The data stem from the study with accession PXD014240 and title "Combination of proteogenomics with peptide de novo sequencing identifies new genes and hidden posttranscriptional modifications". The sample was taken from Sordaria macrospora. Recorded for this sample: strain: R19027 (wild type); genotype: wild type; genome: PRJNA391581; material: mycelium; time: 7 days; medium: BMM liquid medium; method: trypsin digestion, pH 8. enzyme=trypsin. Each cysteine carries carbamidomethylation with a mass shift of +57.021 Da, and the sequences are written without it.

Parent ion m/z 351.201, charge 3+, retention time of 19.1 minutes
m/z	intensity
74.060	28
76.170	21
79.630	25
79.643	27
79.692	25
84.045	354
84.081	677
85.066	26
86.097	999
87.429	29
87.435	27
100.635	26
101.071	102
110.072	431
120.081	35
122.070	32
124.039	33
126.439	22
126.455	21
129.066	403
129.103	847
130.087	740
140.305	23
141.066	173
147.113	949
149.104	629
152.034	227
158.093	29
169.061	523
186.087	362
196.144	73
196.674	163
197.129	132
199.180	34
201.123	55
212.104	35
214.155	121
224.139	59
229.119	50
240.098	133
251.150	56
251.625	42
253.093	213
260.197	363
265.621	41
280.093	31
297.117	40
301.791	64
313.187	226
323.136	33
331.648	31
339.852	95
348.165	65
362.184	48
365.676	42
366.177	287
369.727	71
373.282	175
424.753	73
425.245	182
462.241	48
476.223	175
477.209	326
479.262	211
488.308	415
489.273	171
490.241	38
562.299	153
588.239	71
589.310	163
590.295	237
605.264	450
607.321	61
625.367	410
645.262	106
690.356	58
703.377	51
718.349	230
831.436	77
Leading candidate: GQQLHDILK 0.99
Modified residues: none
Elemental formula: C46H78N14O14
Calculated monoisotopic mass: 1050.5822 Da
Protein: PRO11 (pro11, A0A8S8ZGG8)
Location: 282-290
Observed mass: 1050.581 Da
Stretches of unproven order: G1-Q2
Fragment matches: 147.113 (y1 +K) | 74.060 (y1++) | 260.197 (y2 +L) | 373.282 (y3 +I) | 488.308 (y4 +D) | 625.367 (y5 +H) | 313.187 (y5++) | 369.727 (y6++ +L) | 186.087 (b2 +GQ) | 129.103 (y1-H2O) | 130.087 (y1-NH3) | 424.753 (y7-H2O++) | 425.245 (y7-NH3++) | 489.273 (y8-NH3++) | 169.061 (b2-NH3) | 297.117 (b3-NH3) | 331.648 (b6-NH3++) | 158.093 (a2) | 201.123 (internal-DI-CO) | 229.119 (internal-DI) | 251.150 (internal-LH) | 253.093 (internal-HD) | 366.177 (internal-LHD) | 479.262 (internal-LHDI) | 84.045 (imm(Q-NH3)) | 84.081 (imm(K-NH3)) | 86.097 (imm(L/I)) | 101.071 (imm(Q)) | 110.072 (imm(H))